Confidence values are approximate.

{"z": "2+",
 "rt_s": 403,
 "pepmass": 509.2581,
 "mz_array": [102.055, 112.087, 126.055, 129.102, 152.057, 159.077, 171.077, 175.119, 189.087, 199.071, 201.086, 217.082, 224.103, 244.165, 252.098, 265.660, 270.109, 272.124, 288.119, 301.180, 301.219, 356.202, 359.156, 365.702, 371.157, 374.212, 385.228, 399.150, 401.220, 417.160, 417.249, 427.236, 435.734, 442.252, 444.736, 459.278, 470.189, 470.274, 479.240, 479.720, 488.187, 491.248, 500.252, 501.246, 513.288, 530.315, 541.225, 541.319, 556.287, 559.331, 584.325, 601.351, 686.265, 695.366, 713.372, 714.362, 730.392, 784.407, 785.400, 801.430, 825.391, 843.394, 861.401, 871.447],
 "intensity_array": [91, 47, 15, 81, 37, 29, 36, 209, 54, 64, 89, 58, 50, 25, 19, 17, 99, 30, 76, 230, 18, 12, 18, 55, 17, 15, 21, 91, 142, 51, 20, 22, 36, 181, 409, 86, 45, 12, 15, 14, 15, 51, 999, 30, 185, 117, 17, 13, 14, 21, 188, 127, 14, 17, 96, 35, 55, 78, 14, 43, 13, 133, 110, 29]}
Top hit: ESAEAAGARR (0.99)
PTMs: none; Bonds covered: 7 of 9; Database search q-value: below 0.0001; Protein match: Cell shape-determining protein MreB (mreB, B2UP08); Observed mass: 1016.502 Da; Residues whose order the peaks leave open: G7-R9
Identified fragments:
102.055 a1
112.087 R-NH3 immonium
159.077 SA internal
175.119 y1
189.087 a2
199.071 b2-H2O
201.086 AE internal
217.082 b2
265.660 y5 2+
270.109 b3-H2O
272.124 AEA internal
288.119 b3
301.180 y6 2+
356.202 AGAR internal
359.156 SAEA internal
365.702 y7 2+
385.228 y3-NH3
399.150 b4-H2O
401.220 y8 2+
417.160 b4
435.734 y9-H2O 2+
442.252 y4-NH3
444.736 y9 2+
459.278 y4
470.189 b5-H2O
500.252 parent-H2O 2+
513.288 y5-NH3
530.315 y5
541.225 b6-H2O
584.325 y6-NH3
601.351 y6
713.372 y7-NH3
730.392 y7
784.407 y8-NH3
801.430 y8
825.391 b9-H2O
843.394 b9

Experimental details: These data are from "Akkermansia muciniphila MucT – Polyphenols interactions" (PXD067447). Species of origin: Akkermansia muciniphila ATCC BAA-835. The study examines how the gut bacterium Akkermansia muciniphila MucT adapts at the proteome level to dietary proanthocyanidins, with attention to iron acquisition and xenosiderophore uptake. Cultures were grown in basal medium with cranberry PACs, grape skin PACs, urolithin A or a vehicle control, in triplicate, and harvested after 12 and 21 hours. Sample conditions: strain: MucT (ATCC BAA-835); material: cells; medium: basal medium; treatment: vehicle control; time: 21 h. Enzymatic digestion was performed using trypsin. The peptide ions were fragmented by HCD; the mass spectrometer was Orbitrap Exploris 480.